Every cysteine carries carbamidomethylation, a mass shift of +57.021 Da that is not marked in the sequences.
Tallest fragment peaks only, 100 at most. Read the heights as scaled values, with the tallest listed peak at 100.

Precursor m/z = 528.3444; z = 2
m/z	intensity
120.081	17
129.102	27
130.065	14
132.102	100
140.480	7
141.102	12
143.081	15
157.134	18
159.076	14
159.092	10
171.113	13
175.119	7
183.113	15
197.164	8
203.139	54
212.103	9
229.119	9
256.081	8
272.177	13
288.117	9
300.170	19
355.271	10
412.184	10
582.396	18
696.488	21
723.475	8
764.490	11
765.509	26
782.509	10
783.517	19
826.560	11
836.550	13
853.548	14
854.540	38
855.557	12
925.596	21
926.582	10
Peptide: KILGLGLSAAL (0.99)
Monoisotopic mass: 1054.6750 Da | Mass error: -0.7 ppm | Share of listed intensity explained: 32% | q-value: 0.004 | Protein's organism: Legionella pneumophila | Precursor neutral mass: 1054.674 Da
Explained peaks:
y1 132.10
y2 203.14
b3 355.27
b6 582.40
b8 782.51
b9 853.55

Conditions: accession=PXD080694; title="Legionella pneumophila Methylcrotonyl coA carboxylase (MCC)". Organisms in this study: Legionella pneumophila subsp. pneumophila and Legionella pneumophila subsp. pneumophila str. Philadelphia 1. StrepXT affinity purification, SDS-PAGE, gel band excision, digestion, LC-MS/MS on Orbitrap Exploris 240. Experimental condition: strain: Philadelphia 1 (ATCC 33152); extract: StrepXT affinity purification, SDS-PAGE gel band. The enzyme used for digestion was trypsin. The experiment used Orbitrap Exploris 240 as its mass spectrometer.